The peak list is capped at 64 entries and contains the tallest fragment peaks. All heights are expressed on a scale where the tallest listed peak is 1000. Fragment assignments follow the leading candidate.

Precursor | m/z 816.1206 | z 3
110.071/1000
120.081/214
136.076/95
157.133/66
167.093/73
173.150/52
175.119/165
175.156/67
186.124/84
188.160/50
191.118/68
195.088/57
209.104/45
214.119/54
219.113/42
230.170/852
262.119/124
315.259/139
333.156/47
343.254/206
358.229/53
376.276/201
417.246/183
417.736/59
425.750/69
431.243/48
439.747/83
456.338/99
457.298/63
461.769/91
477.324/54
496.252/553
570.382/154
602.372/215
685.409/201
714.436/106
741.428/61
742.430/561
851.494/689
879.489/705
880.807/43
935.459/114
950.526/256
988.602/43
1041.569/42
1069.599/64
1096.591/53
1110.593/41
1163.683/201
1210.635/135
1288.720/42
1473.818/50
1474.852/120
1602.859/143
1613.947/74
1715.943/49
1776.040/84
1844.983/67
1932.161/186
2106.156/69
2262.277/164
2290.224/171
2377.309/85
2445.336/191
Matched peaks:
mz,ion
230.170,whole tag
602.372,y3
120.081,immonium F
1163.683,b6
376.276,y1
1602.859,b9
136.076,immonium Y
1844.983,b11
358.229,b1
1473.818,b8
1715.943,b10
Best hit: [+229.1629]-QSVFK[+229.1629]DFYELEPEK[+229.1629], 0.90
Modifications: a TMT 6/10/11-plex tag on the N-terminus, a TMT 6/10/11-plex tag on K5 and a TMT 6/10/11-plex tag on K14 | Error: -0.0 ppm | Share of listed intensity explained: 21% | Backbone bonds with an ion: 7 of 13 | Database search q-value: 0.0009 | Protein match: Glycogen phosphorylase, brain form (PYGB, P11216) | Residues: 466-479 | Measured neutral mass: 2445.340 Da

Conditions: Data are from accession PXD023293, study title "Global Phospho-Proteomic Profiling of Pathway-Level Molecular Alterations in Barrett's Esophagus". The sample derives from Homo sapiens. Sample conditions: material: esophageal biopsy; multiplexed: Barrett's esophagus, paired adjacent normal and non-Barrett's control biopsies. Digestion of the proteins employed trypsin. These spectra were measured on Q Exactive HF-X. The peak lists were processed by MaxQuant, which moves fragments of known charge to their 1+ m/z.